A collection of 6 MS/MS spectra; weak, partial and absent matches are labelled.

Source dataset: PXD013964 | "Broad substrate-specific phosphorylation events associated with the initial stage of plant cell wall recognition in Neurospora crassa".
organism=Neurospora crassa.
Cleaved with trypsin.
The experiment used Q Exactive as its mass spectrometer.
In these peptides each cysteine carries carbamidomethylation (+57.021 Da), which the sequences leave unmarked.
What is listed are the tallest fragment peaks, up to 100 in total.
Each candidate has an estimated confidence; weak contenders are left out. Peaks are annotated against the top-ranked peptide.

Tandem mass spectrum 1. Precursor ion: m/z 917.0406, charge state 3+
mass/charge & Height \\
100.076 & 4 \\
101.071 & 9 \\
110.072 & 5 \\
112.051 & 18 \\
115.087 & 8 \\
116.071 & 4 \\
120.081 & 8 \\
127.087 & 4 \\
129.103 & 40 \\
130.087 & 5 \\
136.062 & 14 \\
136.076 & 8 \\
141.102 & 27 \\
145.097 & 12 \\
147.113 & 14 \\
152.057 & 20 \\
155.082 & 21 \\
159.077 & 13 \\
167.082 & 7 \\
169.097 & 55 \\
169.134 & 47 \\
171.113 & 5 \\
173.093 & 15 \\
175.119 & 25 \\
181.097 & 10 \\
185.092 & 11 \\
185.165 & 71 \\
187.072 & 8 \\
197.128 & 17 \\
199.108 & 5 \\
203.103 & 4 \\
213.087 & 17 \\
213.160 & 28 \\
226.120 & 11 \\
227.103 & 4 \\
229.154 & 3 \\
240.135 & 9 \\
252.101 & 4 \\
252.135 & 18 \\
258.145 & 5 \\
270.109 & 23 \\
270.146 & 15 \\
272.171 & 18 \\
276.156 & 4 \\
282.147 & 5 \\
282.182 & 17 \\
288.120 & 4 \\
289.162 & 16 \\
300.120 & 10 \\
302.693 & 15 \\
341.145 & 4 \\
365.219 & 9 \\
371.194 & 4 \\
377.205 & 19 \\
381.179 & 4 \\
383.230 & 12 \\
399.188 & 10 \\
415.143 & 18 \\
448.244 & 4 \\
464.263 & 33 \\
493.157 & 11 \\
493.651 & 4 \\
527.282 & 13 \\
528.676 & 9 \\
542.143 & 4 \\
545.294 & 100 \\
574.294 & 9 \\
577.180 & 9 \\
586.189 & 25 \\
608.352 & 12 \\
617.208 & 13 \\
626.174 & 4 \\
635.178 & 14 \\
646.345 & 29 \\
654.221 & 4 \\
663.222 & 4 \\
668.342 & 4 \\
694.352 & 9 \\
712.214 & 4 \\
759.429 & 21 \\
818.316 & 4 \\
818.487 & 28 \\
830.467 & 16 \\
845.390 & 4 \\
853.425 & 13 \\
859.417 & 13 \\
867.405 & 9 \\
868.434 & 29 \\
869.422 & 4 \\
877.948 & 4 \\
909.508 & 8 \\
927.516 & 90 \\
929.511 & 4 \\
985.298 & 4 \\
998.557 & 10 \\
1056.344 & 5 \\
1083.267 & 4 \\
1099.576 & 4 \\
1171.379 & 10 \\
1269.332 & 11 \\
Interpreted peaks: y1 = 147.113, y2 = 276.156, y3 = 377.205, y4 = 448.244, y5 = 545.294, y6 = 646.345, y7 = 759.429, y8 = 830.467, y9 = 927.516, y9^2+ = 464.263, y10 = 998.557, b2 = 213.160, y1-18 = 129.103, y1-17 = 130.087, y2-18 = 258.145, y5-18 = 527.282, y9-18 = 909.508, a2 = 185.165, int(APA) = 240.135, int(TAP-18) = 252.135, int(DAT-18) = 270.109, int(TAP) = 270.146, int(PAL) = 282.182, int(DAT) = 288.120, int(TPAT) = 371.194, int(PALT) = 383.230, int(PATE) = 399.188
Best hit: LVPDS[Phospho]DSDSDS[Phospho]DADATAPALTPATEK 0.10; alternatively LVPDSDS[Phospho]DSDS[Phospho]DADATAPALTPATEK 0.10; alternatively LVPDS[Phospho]DSDSDSDADAT[Phospho]APALTPATEK 0.10; alternatively LVPDSDS[Phospho]DSDSDADAT[Phospho]APALTPATEK 0.10

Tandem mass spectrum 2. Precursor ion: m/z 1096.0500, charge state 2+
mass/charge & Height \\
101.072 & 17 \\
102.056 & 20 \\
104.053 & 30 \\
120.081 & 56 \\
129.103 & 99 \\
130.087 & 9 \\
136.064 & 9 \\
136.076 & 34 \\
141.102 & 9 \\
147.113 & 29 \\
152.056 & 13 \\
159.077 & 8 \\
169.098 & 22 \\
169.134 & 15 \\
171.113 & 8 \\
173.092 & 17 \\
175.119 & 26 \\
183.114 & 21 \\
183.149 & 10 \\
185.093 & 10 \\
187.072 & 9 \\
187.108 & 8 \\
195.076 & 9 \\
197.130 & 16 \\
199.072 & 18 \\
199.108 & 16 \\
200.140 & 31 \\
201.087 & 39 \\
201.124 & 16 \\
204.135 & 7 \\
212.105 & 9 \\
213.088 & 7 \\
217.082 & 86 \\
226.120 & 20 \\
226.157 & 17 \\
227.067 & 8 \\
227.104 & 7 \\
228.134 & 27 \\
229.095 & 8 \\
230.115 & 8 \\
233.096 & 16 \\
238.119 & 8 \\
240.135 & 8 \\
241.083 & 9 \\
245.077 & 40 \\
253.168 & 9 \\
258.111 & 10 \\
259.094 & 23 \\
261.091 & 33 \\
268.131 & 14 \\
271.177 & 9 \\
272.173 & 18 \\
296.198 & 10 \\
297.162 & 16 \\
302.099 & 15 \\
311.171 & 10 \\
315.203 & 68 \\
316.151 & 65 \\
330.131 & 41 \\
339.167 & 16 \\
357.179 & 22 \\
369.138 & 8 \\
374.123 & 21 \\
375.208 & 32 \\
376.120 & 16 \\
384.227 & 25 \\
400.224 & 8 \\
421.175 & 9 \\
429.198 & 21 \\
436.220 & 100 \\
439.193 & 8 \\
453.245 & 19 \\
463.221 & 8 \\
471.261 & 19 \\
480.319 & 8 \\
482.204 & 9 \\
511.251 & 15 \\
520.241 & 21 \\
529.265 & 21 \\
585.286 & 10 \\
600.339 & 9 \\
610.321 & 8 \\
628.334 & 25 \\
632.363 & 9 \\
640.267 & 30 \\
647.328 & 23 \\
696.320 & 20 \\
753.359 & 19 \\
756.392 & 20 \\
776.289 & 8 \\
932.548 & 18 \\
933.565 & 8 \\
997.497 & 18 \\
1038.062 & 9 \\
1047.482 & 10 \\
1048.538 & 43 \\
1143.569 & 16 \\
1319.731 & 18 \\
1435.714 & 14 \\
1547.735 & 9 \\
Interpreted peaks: y1 = 147.113, y3 = 315.203, y4 = 482.204, y6 = 640.267, y7 = 753.359, y10 = 1048.538, y15 = 1435.714, b2 = 200.140, b3 = 271.177, b4 = 400.224, b5 = 529.265, b6 = 628.334, b7 = 756.392, b12 = 1143.569, y1-18 = 129.103, y1-17 = 130.087, y2-17 = 201.124, y4-98 = 384.227, y5-98 = 471.261, b2-17 = 183.114, b3-18 = 253.168, b5-18 = 511.251, b6-18 = 610.321, a6 = 600.339, int(PVV) = 296.198, int(AEE) = 330.131, int(EVQ-18) = 339.167, int(EVQ) = 357.179, int(AEEV) = 429.198, int(PVVLA) = 480.319, Imm-Q = 101.072, Imm-E = 102.056
Best hit: AKAEEVQGSATAPVVLASS[Phospho]PAK 0.98

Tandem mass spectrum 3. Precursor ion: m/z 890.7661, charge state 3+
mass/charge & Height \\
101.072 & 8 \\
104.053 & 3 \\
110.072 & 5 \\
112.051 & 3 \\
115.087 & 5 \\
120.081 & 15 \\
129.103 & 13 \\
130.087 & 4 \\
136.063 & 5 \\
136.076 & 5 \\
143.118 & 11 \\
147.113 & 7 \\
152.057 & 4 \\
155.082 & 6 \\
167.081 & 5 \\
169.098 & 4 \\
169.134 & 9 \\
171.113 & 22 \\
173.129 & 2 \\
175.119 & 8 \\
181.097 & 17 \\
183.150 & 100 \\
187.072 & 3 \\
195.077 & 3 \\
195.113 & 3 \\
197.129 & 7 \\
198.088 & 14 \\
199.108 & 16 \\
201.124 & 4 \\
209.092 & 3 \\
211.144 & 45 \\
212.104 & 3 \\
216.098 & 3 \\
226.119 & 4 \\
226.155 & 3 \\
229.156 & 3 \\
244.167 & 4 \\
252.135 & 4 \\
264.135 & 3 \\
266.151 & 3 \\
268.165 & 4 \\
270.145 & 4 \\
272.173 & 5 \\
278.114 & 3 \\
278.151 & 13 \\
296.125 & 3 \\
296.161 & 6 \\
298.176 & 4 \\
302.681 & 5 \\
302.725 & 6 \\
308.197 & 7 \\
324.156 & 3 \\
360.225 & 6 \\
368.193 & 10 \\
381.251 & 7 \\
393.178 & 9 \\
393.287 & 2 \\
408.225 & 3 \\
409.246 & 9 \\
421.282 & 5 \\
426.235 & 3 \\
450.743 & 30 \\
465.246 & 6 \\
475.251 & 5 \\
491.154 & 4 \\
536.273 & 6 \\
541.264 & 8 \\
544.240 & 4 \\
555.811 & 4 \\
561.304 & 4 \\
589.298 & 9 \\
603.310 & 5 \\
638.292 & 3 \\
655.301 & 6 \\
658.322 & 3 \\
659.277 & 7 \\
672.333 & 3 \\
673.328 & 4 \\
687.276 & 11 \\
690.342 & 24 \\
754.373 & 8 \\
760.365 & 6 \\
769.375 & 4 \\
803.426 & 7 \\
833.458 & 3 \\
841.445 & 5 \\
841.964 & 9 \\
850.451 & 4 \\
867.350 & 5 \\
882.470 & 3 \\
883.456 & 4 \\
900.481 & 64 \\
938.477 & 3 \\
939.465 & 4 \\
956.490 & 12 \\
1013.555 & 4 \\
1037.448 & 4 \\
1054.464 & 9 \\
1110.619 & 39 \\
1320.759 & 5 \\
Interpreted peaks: y1 = 147.113, y3 = 360.225, y4 = 475.251, y5 = 603.310, y6 = 690.342, y7 = 803.426, y8 = 900.481, y8^2+ = 450.743, y9 = 1013.555, y10 = 1110.619, y10^2+ = 555.811, y12 = 1320.759, b2 = 171.113, y1-18 = 129.103, y1-17 = 130.087, y2-17 = 229.156, y6-18 = 672.333, y8-18 = 882.470, y8-17 = 883.456, b4-98 = 368.193, b5-98 = 465.246, b10-98 = 1054.464, a2 = 143.118, int(PTP-18) = 278.151, int(PTP) = 296.161, int(VPT) = 298.176, int(PLP) = 308.197, int(PPE) = 324.156, int(PTPL) = 409.246, int(PLPL) = 421.282, int(PLSQ) = 426.235, int(S[Phospho]PPE) = 491.154, int(PLSQD) = 541.264, int(PLSQDN) = 655.301, int(PPES[Phospho]PV) = 687.276, Imm-Q = 101.072
Best hit: GLQS[Phospho]PPES[Phospho]PVPTPLPLPLSQDNVK 0.50; alternatively GLQS[Phospho]PPESPVPT[Phospho]PLPLPLSQDNVK 0.30; alternatively GLQSPPES[Phospho]PVPT[Phospho]PLPLPLSQDNVK 0.15

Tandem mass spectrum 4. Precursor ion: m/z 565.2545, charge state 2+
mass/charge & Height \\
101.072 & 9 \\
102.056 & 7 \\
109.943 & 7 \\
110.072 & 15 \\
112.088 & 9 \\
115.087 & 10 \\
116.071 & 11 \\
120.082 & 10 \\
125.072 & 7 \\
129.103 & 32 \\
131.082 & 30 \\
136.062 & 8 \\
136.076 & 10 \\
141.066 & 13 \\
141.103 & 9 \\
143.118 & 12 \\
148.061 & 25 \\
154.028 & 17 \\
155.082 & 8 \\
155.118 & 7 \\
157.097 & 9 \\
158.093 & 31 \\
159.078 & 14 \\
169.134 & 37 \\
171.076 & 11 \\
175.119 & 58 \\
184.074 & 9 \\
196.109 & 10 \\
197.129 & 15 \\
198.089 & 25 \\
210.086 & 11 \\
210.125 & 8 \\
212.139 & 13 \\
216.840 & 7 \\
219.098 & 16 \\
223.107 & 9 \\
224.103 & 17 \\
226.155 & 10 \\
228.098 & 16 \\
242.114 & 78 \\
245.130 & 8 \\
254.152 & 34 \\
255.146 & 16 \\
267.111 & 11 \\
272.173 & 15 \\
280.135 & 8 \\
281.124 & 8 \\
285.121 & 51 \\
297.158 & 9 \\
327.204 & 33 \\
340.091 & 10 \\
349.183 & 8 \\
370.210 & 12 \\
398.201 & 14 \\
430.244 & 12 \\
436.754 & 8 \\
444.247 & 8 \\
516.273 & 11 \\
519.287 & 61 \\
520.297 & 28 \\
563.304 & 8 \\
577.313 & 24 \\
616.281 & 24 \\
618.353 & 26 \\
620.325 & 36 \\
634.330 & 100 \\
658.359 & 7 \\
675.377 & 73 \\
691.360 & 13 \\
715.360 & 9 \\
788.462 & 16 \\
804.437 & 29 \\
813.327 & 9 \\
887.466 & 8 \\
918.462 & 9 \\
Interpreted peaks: y1 = 175.119, y2 = 272.173, y4 = 430.244, y5 = 577.313, y6 = 634.330, y8 = 804.437, y1-17 = 158.093, y2-17 = 255.146, y9-98 = 887.466, y9-98^2+ = 444.247, b3-98 = 228.098, b4-98 = 285.121, b5-98 = 398.201, precursor-98^2+ = 516.273, Imm-R-17 = 112.088, Imm-F = 120.082
Best hit: SGT[Phospho]GIGFSAPR 0.85; alternatively S[Phospho]GTGIGFSAPR 0.10

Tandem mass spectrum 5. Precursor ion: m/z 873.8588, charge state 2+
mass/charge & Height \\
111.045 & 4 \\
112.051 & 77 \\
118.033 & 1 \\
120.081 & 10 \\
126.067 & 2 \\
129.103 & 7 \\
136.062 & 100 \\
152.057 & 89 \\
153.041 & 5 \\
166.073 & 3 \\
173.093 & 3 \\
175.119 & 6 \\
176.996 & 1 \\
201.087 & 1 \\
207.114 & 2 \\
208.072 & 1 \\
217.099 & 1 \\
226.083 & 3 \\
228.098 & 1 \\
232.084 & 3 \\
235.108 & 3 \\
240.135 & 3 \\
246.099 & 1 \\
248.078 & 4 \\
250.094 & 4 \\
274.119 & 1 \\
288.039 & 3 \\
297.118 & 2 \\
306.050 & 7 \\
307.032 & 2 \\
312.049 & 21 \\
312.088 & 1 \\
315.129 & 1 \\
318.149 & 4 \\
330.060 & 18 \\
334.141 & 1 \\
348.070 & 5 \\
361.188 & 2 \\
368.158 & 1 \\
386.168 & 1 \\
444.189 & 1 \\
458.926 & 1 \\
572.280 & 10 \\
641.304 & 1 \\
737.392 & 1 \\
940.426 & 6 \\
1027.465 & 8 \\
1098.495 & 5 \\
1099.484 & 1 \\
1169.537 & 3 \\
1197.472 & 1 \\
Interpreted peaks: y1 = 175.119, y3 = 361.188, y5 = 572.280, b2 = 235.108, y6-98 = 641.304, y9-98 = 940.426, y10-98 = 1027.465, y11-98 = 1098.495, y12-98 = 1169.537, b2-18 = 217.099, b3-18 = 274.119, a2 = 207.114, Imm-F = 120.081
Best hit: FSGSTAASGNQS[Phospho]PNGER 0.90

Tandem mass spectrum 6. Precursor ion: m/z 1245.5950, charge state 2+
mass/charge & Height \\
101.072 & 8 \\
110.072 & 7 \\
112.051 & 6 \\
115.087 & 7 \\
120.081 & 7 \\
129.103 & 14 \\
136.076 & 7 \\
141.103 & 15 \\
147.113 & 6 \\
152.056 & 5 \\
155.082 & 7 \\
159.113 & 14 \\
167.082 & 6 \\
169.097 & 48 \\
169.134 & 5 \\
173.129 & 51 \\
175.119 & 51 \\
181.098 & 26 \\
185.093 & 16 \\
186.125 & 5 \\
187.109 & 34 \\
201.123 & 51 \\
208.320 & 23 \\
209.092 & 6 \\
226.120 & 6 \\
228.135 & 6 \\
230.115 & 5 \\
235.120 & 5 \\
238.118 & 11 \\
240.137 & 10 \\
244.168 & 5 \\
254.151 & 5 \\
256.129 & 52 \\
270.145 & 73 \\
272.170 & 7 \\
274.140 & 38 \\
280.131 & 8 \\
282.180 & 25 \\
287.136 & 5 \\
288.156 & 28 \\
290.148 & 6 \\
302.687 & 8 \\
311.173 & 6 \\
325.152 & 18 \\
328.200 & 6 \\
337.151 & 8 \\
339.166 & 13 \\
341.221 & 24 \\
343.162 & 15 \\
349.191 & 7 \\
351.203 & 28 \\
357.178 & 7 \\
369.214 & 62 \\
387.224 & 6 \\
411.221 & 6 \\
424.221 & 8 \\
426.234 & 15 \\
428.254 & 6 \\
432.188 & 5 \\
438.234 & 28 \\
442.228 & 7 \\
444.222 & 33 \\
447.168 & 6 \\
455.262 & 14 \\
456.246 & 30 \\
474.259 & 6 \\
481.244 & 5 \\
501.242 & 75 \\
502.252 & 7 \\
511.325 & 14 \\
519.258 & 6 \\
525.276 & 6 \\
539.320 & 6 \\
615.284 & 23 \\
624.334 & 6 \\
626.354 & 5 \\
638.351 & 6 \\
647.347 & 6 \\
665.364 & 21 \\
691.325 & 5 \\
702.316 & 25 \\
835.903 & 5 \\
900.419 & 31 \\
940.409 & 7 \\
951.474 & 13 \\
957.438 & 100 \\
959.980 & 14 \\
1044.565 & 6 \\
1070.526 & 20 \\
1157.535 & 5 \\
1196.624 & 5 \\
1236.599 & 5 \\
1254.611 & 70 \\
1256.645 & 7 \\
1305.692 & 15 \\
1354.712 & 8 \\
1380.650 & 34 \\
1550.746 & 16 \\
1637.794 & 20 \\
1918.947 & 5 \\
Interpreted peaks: y1 = 175.119, y2 = 290.148, y4 = 444.222, y5 = 501.242, y6 = 615.284, y7 = 702.316, y9 = 900.419, y10 = 957.438, y11 = 1070.526, y13 = 1254.611, b2 = 201.123, b3 = 288.156, b4 = 387.224, b5 = 474.259, b13 = 1236.599, y10-17 = 940.409, y15-98 = 1380.650, y17-98 = 1550.746, y18-98 = 1637.794, y21-98 = 1918.947, y21-98^2+ = 959.980, b3-18 = 270.145, b4-18 = 369.214, b5-18 = 456.246, b7-18 = 624.334, a2 = 173.129, precursor-98^2+ = 1196.624, int(PA-28) = 141.103, int(GP) = 155.082, int(SV-28) = 159.113, int(SP-18) = 167.082, int(PA) = 169.097, int(SP) = 185.093, int(SV) = 187.109, int(GLG) = 228.135, int(SPA-18) = 238.118, int(SPA) = 256.129, int(SVS) = 274.140, int(PAL) = 282.180, int(GPTS) = 343.162, int(PALSG) = 426.234, int(PALSGL) = 539.320
Best hit: SISVSPALSGLGS[Phospho]PSLGPTSNGPGDR 0.98